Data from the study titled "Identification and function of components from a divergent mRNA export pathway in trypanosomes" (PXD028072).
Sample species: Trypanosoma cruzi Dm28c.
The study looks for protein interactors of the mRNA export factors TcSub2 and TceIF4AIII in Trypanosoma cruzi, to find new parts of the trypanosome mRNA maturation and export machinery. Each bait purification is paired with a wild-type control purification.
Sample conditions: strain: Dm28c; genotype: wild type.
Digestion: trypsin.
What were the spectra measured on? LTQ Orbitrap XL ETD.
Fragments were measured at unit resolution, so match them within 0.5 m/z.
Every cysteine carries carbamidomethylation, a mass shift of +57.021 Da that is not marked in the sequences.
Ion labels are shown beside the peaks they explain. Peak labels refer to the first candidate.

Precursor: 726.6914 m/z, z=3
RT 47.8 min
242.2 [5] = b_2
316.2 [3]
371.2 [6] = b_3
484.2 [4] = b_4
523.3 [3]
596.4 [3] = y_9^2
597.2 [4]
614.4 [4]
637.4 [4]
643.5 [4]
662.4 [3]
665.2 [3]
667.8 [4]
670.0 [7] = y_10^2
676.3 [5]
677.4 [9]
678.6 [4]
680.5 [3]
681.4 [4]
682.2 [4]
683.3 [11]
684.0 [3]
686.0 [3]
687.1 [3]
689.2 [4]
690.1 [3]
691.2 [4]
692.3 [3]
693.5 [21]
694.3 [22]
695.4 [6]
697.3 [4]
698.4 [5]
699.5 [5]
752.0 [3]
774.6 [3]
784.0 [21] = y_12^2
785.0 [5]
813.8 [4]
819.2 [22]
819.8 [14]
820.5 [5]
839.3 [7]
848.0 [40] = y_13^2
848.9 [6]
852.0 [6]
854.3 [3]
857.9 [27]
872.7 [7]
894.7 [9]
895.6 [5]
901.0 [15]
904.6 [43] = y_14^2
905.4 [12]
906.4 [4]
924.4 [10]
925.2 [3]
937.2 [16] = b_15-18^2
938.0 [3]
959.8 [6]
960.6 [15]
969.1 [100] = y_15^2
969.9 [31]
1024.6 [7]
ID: LQELQDLM(+15.99)FRENENNLR - 90%
Modifications: oxidation on M8
Formula: C91H148N28O32S
Explained intensity: 39%
Organism: Trypanosoma cruzi